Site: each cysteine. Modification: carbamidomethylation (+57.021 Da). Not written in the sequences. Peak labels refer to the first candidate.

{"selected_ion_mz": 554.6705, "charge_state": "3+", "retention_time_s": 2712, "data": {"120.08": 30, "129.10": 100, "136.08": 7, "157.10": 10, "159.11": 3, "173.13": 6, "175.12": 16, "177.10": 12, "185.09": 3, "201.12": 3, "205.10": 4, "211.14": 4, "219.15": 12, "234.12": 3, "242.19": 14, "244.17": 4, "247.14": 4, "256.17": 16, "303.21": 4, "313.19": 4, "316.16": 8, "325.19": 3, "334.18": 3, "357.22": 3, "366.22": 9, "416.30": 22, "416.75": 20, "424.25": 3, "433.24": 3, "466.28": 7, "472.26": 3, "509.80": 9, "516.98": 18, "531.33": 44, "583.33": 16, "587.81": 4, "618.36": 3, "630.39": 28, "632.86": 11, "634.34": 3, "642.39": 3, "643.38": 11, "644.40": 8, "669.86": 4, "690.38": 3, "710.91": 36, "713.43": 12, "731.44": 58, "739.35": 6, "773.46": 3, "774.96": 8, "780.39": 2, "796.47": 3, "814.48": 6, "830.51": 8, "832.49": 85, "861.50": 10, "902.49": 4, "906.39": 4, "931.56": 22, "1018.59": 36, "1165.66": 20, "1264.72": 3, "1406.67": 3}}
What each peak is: 120.08 immonium F, 129.10 internal-GV-CO, 157.10 internal-GV, 173.13 internal-VT-CO, 175.12 y1, 201.12 internal-VT, 219.15 internal-VF-CO, 242.19 b2, 247.14 internal-VF, 256.17 internal-GVV, 303.21 y2, 316.16 internal-VFS-H2O, 334.18 internal-VFS, 357.22 b7-H2O 2+, 366.22 b7 2+, 416.30 y3, 416.75 y7 2+, 433.24 internal-VVFS, 466.28 b9 2+, 509.80 y9 2+, 516.98 y14 3+, 531.33 y4, 583.33 y10 2+, 630.39 y5, 632.86 y11 2+, 710.91 y13 2+, 713.43 b7-H2O, 731.44 b7, 774.96 y14 2+, 814.48 y7-H2O, 830.51 b8, 832.49 y7, 931.56 b9, 1018.59 y9, 1165.66 y10, 1264.72 y11
Shortlist:
* LKGVVFSVTTVDLKR (99%)
Modifications: none
Backbone bonds with an ion: 13 of 14

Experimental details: The analysed material came from Homo sapiens. Fragment ions were generated by HCD.